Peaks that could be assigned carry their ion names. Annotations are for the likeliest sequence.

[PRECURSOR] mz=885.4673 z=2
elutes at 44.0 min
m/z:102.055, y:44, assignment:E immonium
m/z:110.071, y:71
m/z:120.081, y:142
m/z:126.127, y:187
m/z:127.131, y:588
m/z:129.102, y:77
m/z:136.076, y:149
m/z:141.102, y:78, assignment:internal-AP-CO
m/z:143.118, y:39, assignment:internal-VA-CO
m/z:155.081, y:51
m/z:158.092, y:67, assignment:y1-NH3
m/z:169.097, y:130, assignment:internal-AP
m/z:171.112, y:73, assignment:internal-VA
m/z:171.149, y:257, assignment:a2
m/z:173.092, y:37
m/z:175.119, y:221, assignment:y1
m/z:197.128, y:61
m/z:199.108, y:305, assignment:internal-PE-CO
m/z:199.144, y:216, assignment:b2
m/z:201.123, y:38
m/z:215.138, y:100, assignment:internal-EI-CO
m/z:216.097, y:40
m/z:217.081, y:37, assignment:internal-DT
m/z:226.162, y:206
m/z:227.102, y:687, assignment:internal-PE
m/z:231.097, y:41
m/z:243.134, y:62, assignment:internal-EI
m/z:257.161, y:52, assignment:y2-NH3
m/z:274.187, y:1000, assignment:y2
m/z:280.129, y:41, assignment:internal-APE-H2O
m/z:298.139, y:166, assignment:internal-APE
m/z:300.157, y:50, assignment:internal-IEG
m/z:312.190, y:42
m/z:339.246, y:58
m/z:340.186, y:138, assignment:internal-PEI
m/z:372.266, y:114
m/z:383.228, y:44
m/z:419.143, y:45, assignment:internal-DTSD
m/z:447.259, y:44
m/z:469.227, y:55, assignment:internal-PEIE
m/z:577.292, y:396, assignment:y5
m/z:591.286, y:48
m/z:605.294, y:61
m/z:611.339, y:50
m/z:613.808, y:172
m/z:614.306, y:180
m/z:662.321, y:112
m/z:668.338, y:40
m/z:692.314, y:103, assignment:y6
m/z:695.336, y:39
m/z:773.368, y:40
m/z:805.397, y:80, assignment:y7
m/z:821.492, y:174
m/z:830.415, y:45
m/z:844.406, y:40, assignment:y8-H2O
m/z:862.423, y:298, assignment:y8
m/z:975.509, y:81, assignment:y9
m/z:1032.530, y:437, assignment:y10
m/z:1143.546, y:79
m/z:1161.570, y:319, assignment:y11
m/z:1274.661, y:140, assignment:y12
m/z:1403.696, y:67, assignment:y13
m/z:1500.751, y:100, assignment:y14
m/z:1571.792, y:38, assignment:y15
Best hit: VVAPEIEGLGLDTSDVR
Certainty: 0.99
Alternatives: nothing close
Calculated monoisotopic mass: 1768.9207 Da; Precursor error: -0.4 ppm; Explained intensity: 66%; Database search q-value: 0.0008; Taxon: Actinosynnema pretiosum

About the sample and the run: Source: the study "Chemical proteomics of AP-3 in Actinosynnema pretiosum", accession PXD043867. The sample originates from Actinosynnema pretiosum. Experimental condition: strain: ATCC 31280; material: mycelium cell lysate; genotype: wild type; extract: photoaffinity probe pull-down, streptavidin enrichment; tmt mix: dead-YNE control probe (126) and QG-YNE AP-3 probe (127). Protease: trypsin. Acquisition: HCD on Orbitrap Fusion Lumos.